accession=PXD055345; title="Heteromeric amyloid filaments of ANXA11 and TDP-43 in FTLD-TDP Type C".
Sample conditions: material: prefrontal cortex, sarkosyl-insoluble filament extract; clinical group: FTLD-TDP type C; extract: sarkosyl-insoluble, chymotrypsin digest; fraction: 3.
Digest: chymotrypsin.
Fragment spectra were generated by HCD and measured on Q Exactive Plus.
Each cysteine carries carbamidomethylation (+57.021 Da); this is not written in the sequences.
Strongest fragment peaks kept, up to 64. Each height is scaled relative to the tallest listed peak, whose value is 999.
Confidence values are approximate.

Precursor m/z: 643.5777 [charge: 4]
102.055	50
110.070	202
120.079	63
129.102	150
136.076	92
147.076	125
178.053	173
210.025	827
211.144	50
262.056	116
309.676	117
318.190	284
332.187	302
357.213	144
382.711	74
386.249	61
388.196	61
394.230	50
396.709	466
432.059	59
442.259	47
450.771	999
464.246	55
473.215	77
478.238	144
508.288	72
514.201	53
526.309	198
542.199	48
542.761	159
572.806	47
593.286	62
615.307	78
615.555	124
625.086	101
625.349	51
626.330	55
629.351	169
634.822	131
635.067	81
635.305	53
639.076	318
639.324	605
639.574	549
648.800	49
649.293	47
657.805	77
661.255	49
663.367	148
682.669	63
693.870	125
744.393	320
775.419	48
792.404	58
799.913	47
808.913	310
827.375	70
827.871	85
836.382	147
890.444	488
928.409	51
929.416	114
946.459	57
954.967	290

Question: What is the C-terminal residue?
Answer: L/I = leucine or isoleucine.

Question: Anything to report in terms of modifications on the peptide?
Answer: No, there is none to report.

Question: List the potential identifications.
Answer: QRQLHEYETELEDERKQRAL
Confidence: 99%

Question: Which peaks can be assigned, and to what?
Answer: y6++ at 386.249; y7++ at 450.771; y8++ at 508.288; y9++ at 572.806; y10++ at 629.351; y11++ at 693.870; y12++ at 744.393; y13++ at 808.913; y14++ at 890.444; y15++ at 954.967; y16+++ at 682.669; b4 at 526.309; b5 at 663.367; b5++ at 332.187; b6 at 792.404; b6++ at 396.709; b7++ at 478.238; b8++ at 542.761; b9++ at 593.286; b10++ at 657.805; b13++ at 836.382; y7-NH3++ at 442.259; y13-H2O++ at 799.913; y15-NH3++ at 946.459; b6-NH3++ at 388.196; b10-H2O++ at 648.800; b10-NH3++ at 649.293; b13-H2O++ at 827.375; b13-NH3++ at 827.871; parent-H2O++++ at 639.076; parent-NH3++++ at 639.324; immonium E at 102.055; immonium H at 110.070; immonium Y at 136.076; parent-NH3++++ isotope at 639.574

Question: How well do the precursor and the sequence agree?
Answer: Computed m/z 643.5782, giving -0.8 ppm error.

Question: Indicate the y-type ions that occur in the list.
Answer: y6, y7, y8, y9, y10, y11, y12, y13, y14, y15 and y16.